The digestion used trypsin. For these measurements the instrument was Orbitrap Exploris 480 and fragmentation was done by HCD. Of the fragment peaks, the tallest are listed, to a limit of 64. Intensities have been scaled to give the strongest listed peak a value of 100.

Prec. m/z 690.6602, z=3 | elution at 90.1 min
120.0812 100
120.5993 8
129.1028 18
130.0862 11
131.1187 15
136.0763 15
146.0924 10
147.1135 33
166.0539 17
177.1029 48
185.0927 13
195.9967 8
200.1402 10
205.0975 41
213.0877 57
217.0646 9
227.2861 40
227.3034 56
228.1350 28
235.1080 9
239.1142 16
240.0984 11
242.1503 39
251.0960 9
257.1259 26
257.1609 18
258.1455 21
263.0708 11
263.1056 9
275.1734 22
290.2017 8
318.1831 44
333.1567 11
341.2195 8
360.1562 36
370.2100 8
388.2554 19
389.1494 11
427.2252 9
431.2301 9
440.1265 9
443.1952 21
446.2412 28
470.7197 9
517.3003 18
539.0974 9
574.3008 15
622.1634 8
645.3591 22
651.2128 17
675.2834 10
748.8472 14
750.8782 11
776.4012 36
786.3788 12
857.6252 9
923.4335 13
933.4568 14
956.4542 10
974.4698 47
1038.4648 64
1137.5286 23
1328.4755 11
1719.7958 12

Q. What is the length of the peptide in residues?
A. 17 amino acid residues.

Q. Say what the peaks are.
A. 147.1135 = y1 +K, 275.1734 = y2 +Q, 388.2554 = y3 +I, 517.3003 = y4 +E, 645.3591 = y5 +Q, 776.4012 = y6 +M, 923.4335 = y7 +M(ox), 1038.4648 = y8 +N(deam), 1137.5286 = y9 +V, 748.8472 = y12++ +PDF, 205.0975 = b2 +GF, 318.1831 = b3 +L, 446.2412 = b4 +Q, 574.3008 = b5 +Q, 786.3788 = b7 +PD, 933.4568 = b8 +F, 129.1028 = y1-H2O, 130.0862 = y1-NH3, 257.1609 = y2-H2O, 258.1455 = y2-NH3, 974.4698 = y8-CH4SO, 177.1029 = a2, 185.0927 = internal PD-CO, 213.0877 = internal PD, 235.1080 = internal DF-CO, 242.1503 = internal LQ, 257.1259 = internal QQ, 263.0708 = internal N(deam)M(ox), 263.1056 = internal DF, 360.1562 = internal PDF, 370.2100 = internal LQQ, 389.1494 = internal MQE, 120.0812 = imm F

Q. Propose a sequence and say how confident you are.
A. GFLQQPDFVN(deam)M(ox)MQEIQK - 98%